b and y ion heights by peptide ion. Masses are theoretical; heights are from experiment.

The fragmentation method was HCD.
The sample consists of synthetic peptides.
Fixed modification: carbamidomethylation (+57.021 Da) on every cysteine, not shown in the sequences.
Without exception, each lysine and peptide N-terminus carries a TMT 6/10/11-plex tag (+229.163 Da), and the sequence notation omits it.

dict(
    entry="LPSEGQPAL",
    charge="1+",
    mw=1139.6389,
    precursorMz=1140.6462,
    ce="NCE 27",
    msms=[(300.192,7,"y3"),(343.254,36,"b1"),(428.250,1,"y4"),(440.307,3,"b2"),(527.339,6,"b3"),(656.382,24,"b4"),(713.403,11,"b5"),(798.399,65,"y8"),(841.462,100,"b6"),(938.514,3,"b7"),(1009.552,14,"b8")]
)

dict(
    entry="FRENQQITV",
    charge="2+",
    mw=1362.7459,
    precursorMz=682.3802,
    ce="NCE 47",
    msms=[(118.086,26,"y1"),(219.134,68,"y2"),(377.239,75,"b1"),(388.716,68,"b4 2+"),(452.746,99,"b5 2+"),(494.265,35,"y8 2+"),(516.775,100,"b6 2+"),(533.340,17,"b2"),(573.317,4,"b7 2+"),(662.382,25,"b3"),(776.425,72,"b4"),(904.484,66,"b5"),(987.522,25,"y8"),(1032.542,23,"b6")]
)

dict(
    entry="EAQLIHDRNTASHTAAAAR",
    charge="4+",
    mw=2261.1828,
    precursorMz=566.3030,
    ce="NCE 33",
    msms=[(175.119,53,"y1"),(246.156,6,"y2"),(317.193,10,"y3"),(349.191,6,"y7 2+"),(359.213,25,"b1"),(388.230,44,"y4"),(392.707,1,"y8 2+"),(409.550,2,"y12 3+"),(430.250,18,"b2"),(436.240,2,"b9 3+"),(459.267,89,"y5"),(461.271,5,"b6 2+"),(469.923,6,"b10 3+"),(493.602,3,"b11 3+"),(518.785,4,"b7 2+"),(522.613,7,"b12 3+"),(558.308,65,"b3"),(560.315,100,"y6"),(568.299,5,"b13 3+"),(568.968,2,"y16 3+"),(596.835,8,"b8 2+"),(601.982,5,"b14 3+"),(613.821,5,"y12 2+"),(625.661,2,"b15 3+"),(649.340,4,"b16 3+"),(653.857,7,"b9 2+"),(671.393,50,"b4"),(697.374,12,"y7"),(704.381,18,"b10 2+"),(739.899,41,"b11 2+"),(783.415,56,"b12 2+"),(796.406,7,"y15 2+"),(852.948,6,"y16 2+"),(855.443,4,"y9"),(956.491,3,"y10"),(1036.562,11,"b7")]
)

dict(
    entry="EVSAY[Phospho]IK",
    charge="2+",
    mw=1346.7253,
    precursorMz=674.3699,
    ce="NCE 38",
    msms=[(359.213,100,"b1"),(376.276,78,"y1"),(458.281,57,"b2"),(489.360,26,"y2"),(545.313,30,"b3"),(616.350,25,"b4"),(732.389,14,"y3"),(803.427,14,"y4"),(859.380,29,"b5"),(890.459,42,"y5"),(972.464,14,"b6"),(989.527,31,"y6")]
)

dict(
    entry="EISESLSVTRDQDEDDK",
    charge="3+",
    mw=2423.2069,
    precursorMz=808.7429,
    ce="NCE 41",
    msms=[(359.213,100,"b1"),(376.276,61,"y1"),(472.297,34,"b2"),(491.303,21,"y2"),(559.329,26,"b3"),(606.330,6,"y3"),(688.371,46,"b4"),(723.885,1,"b11 2+"),(735.372,7,"y4"),(775.404,46,"b5"),(845.428,2,"b13 2+"),(850.399,4,"y5"),(888.488,13,"b6"),(967.463,1,"b15 2+"),(975.520,11,"b7"),(978.458,2,"y6"),(1093.485,2,"y7")]
)